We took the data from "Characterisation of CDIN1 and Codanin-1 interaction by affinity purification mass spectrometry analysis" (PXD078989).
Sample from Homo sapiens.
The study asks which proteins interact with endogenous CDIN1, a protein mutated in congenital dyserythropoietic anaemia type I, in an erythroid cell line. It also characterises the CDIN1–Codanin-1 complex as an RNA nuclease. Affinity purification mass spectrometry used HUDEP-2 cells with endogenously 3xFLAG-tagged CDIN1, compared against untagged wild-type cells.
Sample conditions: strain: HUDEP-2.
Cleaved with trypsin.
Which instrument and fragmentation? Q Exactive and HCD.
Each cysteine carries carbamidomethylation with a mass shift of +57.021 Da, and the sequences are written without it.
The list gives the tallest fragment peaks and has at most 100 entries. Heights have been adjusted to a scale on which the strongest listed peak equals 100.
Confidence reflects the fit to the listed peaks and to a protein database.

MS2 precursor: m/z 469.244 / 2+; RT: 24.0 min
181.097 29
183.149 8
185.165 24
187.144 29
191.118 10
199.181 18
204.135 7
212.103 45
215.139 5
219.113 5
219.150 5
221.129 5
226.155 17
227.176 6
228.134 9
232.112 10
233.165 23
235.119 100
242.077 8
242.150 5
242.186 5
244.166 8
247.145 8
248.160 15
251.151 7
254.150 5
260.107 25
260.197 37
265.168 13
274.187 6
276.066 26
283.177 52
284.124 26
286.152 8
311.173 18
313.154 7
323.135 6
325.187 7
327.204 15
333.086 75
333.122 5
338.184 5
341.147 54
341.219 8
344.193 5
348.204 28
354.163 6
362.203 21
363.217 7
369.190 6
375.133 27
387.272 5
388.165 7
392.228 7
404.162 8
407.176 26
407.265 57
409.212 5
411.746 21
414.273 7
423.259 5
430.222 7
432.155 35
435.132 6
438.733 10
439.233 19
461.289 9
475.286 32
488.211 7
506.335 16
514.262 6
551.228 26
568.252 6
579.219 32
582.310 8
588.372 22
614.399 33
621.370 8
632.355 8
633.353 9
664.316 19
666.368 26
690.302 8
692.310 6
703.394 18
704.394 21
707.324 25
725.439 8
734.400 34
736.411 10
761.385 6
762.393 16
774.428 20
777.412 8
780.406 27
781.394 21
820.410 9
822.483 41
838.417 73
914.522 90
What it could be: {"VGDCVFIK": "90%"}
Elemental formula: C42H68N10O12S
Calculated mass: 936.4739 Da
Backbone bonds with an ion: 6 of 7
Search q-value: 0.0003
Fragment matches: 242.19: y(2)-H2O, 260.20: y(2), 404.16: a(4), 407.27: y(3), 432.16: b(4), 506.34: y(4), 666.37: y(5), 781.39: y(6), 820.41: y(7)-H2O, 838.42: y(7)